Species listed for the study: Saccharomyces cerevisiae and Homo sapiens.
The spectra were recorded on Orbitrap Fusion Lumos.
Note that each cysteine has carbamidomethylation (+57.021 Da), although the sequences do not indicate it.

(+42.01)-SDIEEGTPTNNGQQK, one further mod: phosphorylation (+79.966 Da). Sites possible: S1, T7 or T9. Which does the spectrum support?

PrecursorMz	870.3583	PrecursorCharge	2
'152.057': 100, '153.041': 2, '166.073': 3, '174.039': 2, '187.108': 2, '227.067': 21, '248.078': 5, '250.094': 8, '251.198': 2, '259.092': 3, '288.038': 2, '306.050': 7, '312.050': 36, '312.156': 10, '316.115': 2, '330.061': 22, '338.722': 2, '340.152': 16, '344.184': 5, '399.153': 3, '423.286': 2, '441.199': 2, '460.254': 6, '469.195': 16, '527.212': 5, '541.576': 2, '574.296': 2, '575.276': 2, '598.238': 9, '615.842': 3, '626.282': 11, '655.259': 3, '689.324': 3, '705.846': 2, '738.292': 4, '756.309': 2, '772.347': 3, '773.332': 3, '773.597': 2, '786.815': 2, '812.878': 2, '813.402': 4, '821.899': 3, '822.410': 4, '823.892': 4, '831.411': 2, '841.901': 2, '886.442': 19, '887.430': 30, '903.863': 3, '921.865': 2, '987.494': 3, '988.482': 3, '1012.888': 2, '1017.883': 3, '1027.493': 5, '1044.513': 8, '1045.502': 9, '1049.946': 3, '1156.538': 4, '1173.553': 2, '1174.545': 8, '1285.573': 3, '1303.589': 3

ion(s): y(9) at 987.494, y(10) at 1044.513 and y(11) at 1173.553 | fits: S1 | does not fit: T7. Fits S1, not T9: y(8) at 886.442, y(9) at 987.494 and y(10) at 1044.513. The site is S1, that is, (+42.01)-S(+79.97)DIEEGTPTNNGQQK.

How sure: confident, 99%
Fragment annotation:
mz,ion
460.254,y(4)
574.296,y(5)
886.442,y(8)
987.494,y(9)
1044.513,y(10)
1173.553,y(11)
1027.493,y(10)-NH3
1156.538,y(11)-NH3
1285.573,y(12)-NH3
227.067,b(2)-H3PO4
340.152,b(3)-H3PO4
469.195,b(4)-H3PO4
598.238,b(5)-H3PO4
655.259,b(6)-H3PO4
756.309,b(7)-H3PO4
316.115,internal EEG
988.482,y(9) 13C
1045.502,y(10) 13C